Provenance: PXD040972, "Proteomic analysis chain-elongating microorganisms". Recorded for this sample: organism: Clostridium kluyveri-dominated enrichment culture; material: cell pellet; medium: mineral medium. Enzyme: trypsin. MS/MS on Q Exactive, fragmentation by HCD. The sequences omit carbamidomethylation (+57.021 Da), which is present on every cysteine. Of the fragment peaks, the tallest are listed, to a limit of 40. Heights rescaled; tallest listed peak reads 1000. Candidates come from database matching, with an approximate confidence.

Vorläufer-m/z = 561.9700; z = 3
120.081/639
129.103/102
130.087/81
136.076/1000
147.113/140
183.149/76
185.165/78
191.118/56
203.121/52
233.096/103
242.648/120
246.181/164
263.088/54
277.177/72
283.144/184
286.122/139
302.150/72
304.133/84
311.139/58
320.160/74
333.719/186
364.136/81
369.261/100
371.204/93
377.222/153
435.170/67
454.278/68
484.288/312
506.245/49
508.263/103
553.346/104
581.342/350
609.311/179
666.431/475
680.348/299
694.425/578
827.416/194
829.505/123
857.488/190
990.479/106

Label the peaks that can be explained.
147.113: y1; 246.181: y2; 377.222: y3; 508.263: y4; 609.311: y5; 680.348: y6; 827.416: y7; 990.479: y8; 369.261: b3; 484.288: b4; 242.648: b4 2+; 581.342: b5; 694.425: b6; 857.488: b7; 129.103: y1-H2O; 130.087: y1-NH3; 185.165: a2; 553.346: a5; 666.431: a6; 233.096: internal TM; 263.088: internal MM; 283.144: internal YF-CO; 286.122: internal ATM-H2O; 302.150: internal FAT-H2O; 304.133: internal ATM; 311.139: internal YF; 320.160: internal FAT; 364.136: internal TMM; 371.204: internal VRD; 120.081: immonium F; 136.076: immonium Y

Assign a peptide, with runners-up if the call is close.
IVRDPIYFATMMVK
Assignment confidence: 0.99

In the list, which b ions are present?
b3, b4, b5, b6 and b7.